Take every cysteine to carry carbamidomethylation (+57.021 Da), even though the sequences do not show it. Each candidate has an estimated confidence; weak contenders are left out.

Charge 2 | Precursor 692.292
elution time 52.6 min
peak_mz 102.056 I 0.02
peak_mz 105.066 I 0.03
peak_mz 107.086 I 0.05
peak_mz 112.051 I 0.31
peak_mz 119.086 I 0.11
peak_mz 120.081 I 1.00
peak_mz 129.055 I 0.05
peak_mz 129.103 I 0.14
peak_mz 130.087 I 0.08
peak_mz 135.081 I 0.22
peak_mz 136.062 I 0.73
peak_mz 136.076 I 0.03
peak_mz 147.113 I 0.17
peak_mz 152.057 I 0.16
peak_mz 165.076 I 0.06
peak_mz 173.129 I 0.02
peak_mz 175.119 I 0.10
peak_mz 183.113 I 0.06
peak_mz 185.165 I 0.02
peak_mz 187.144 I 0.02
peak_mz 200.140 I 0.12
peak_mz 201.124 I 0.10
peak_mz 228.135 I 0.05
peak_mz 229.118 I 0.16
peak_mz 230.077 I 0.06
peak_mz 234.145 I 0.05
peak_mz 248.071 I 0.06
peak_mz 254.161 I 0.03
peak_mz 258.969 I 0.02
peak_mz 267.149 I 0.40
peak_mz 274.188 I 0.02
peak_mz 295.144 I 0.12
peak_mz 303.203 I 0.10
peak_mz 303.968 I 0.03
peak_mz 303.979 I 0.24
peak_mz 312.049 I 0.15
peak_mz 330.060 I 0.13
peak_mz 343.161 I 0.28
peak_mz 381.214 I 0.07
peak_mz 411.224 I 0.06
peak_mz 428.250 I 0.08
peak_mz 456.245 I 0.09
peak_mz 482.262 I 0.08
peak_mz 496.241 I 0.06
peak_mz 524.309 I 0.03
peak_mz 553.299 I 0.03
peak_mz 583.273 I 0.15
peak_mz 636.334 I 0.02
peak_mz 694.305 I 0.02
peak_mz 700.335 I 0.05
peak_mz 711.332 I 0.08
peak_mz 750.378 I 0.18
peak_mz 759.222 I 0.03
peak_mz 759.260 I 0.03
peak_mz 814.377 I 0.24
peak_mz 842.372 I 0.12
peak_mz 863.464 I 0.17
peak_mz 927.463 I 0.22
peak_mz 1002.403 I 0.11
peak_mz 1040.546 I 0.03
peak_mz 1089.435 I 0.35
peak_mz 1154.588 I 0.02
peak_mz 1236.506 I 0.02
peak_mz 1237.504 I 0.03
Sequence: FFSCMQSDFSK
Reliability: 99%
Share of listed intensity explained: 38%
Backbone bonds with an ion: 10 of 10
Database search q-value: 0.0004
From protein: NAD-dependent protein deacetylase sirtuin-2 (Sirt2, Q8VDQ8)
Protein positions: 243-253
Residues whose order the peaks leave open: none
Peak labels: imm F at 120.081; a2 at 267.149; y9 at 1089.435; y1 at 147.113; y5 at 583.273; y1-H2O at 129.103; b2 at 295.144; y7 at 842.372; y8 at 1002.403; y6 at 711.332; y1-NH3 at 130.087; y3 at 381.214; y4 at 496.241; y2 at 234.145; y10 iso1 at 1237.504; y6-NH3 at 694.305; y10 at 1236.506

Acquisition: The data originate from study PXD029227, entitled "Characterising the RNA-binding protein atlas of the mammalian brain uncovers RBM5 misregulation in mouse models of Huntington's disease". The biological source of the sample is Mus musculus. The study develops brain-pCLAP, a UV cross-linking and oligo(dT) pull-down workflow that identifies RNA-binding proteins and their RNA-binding regions in mouse brain. In these runs, one hemisphere of each wild-type mouse brain was UV cross-linked and the other was left un-cross-linked as background control. Four mice were used. Experimental condition: material: brain hemisphere dissociated cells; genotype: wild type (R6/2 littermate); treatment: UV cross-linked (254 nm); extract: oligo(dT) pull-down of RNA-bound peptides; method: Q Exactive HF, C18 nanoLC, DDA. The peptides come from proteins digested with trypsin. Precursors were fragmented using HCD.